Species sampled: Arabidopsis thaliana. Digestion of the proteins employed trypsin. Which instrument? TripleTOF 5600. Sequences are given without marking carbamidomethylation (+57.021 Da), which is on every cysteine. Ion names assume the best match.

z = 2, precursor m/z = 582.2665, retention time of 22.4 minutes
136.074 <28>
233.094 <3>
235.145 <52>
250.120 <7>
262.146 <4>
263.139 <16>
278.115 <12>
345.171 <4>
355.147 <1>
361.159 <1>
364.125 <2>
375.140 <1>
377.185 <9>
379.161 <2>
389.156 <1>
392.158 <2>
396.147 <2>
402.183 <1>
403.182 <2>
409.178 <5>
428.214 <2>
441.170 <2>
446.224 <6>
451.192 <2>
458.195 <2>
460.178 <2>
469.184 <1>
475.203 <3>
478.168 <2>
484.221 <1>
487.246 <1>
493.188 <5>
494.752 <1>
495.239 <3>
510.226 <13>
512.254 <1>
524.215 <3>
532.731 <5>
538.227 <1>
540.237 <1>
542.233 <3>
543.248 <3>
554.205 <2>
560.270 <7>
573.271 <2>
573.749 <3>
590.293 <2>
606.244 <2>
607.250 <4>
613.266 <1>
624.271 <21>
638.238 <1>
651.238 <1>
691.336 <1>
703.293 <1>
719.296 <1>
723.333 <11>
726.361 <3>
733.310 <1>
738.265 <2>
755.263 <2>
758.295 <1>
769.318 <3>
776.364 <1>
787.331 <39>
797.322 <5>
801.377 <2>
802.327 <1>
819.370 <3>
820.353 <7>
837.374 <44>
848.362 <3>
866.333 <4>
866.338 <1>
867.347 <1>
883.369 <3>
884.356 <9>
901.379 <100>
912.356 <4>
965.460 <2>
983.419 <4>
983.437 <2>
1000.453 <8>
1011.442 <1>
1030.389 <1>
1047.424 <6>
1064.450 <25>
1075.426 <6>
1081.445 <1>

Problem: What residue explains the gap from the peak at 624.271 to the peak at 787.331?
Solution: Taking the difference yields 163.060, in agreement with tyrosine (Y), residue mass 163.063.

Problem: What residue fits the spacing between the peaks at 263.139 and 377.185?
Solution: The separation is 114.046, consistent with asparagine (N) at residue mass 114.043.

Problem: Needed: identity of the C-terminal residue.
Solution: K = lysine.

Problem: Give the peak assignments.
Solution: y(3) (409.18) | y(4) (510.23) | y(5) (624.27) | y(6) (787.33) | y(7) (901.38) | y(7) 2+ (451.19) | y(8) (1064.45) | y(8) 2+ (532.73) | b(2) (263.14) | b(3) (377.19) | y(4)-CH4SO (446.22) | y(5)-CH4SO (560.27) | y(5)-NH3 (607.25) | y(6)-CH4SO (723.33) | y(6)-H2O (769.32) | y(7)-CH4SO (837.37) | y(7)-H2O (883.37) | y(8)-NH3 (1047.42) | y(8)-NH3 2+ (524.22) | a(2) (235.15) | prec-NH3 2+ (573.75) | int YN-CO (250.12) | int YN (278.12) | int NYN (392.16)

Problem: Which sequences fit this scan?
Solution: VYNYNTM[+15.9949]DK, probability 0.99

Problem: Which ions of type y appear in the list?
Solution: y3, y4, y5, y6, y7 and y8.

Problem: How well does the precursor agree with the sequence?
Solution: Expected m/z 582.2555; deviation +18.9 ppm.

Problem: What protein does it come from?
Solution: Coatomer subunit beta'-1 (At1g79990, Q9CAA0), residues 83 to 91 (not unique: other genes encoding it, 10).